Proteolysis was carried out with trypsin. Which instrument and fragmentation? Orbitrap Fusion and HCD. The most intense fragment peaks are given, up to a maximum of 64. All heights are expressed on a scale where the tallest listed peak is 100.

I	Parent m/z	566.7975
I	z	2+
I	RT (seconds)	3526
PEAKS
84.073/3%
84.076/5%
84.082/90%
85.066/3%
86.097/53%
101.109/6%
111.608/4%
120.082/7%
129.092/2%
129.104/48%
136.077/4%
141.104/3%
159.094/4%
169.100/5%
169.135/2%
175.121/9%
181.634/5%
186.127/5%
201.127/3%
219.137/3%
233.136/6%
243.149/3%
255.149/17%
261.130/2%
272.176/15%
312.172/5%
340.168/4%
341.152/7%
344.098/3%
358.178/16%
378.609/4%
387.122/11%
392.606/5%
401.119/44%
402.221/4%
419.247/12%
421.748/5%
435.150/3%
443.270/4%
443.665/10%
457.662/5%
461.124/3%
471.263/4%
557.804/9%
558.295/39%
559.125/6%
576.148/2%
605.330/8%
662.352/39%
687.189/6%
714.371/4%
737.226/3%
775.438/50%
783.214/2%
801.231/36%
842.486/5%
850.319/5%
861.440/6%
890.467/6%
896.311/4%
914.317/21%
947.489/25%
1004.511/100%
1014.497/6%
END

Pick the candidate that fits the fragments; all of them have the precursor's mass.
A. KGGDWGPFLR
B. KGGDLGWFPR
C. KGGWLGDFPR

Pick B, KGGDLGWFPR.

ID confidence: very high, 99%
Peaks accounted for: immonium K-17 at 84.082, immonium L/I at 86.097, a1 at 101.109, immonium F at 120.082, immonium W at 159.094, b2-17 at 169.100, y1 at 175.121, b2 at 186.127, b3 at 243.149, y2-17 at 255.149, y2 at 272.176, b4-18 at 340.168, b4-17 at 341.152, b4 at 358.178, y3-17 at 402.221, y3 at 419.247, a5 at 443.270, b5 at 471.263, prec-18^2 at 557.804, prec-17^2 at 558.295, y4 at 605.330, y5 at 662.352, b7 at 714.371, y6 at 775.438, b8 at 861.440, y7 at 890.467, y8 at 947.489, y9 at 1004.511